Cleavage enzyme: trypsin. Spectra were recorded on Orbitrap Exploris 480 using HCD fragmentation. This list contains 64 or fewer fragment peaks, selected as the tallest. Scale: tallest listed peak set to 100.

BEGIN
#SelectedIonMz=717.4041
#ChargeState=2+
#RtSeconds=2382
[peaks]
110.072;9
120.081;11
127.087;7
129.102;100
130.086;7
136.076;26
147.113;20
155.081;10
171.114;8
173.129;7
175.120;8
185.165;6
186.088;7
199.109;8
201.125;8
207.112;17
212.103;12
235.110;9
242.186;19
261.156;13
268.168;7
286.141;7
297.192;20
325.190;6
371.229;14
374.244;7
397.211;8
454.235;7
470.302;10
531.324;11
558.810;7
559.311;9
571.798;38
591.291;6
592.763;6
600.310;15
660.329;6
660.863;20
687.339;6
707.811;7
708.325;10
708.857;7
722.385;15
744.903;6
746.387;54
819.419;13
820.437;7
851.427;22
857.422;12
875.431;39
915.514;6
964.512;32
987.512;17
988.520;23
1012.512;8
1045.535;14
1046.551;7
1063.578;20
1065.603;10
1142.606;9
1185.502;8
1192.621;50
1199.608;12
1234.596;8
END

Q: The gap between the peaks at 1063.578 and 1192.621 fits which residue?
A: The spacing comes out at 129.043. That corresponds to glutamate (E), residue mass 129.043.

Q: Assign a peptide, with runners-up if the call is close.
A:
#1 LKEVLEYNALGGK [secure, 99%]

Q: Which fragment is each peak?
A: 129.102 = y1-H2O, 1192.621 = y11, 964.512 = y9, 136.076 = imm. Y, 851.427 = y8, 147.113 = y1, 1063.578 = y10, 660.863 = y12++, 242.186 = b2, 722.385 = y7, 371.229 = b3, 261.156 = y3, 470.302 = b4, 374.244 = y4, 1046.551 = y10-NH3, 130.086 = y1-NH3